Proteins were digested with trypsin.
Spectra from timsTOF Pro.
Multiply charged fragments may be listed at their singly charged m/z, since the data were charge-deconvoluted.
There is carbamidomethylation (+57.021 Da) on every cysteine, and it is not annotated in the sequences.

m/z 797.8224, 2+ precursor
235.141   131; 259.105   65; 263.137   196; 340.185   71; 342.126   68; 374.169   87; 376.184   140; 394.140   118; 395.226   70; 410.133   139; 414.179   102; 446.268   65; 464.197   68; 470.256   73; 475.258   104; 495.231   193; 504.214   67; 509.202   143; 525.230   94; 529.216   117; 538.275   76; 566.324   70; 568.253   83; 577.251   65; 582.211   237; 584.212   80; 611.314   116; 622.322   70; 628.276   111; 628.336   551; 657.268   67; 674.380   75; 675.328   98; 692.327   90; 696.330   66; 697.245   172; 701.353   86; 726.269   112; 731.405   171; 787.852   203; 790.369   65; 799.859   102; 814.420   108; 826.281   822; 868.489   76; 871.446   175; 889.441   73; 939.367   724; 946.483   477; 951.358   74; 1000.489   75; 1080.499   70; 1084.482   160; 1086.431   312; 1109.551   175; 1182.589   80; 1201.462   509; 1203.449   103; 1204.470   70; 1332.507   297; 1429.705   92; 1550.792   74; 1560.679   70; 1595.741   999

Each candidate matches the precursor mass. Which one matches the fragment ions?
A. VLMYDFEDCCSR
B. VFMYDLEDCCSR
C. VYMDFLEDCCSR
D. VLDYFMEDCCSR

C, namely VYMDFLEDCCSR. Looking at matched b and y ions, we get 3 for A, 4 for B, 9 for C and 3 for D.

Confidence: 99%
Fragment assignments:
235.14 → a2
263.14 → b2
376.18 → int. DFL
394.14 → int. MDF
509.20 → b4
582.21 → y4
697.25 → y5
826.28 → y6
939.37 → y7
1086.43 → y8
1201.46 → y9
1332.51 → y10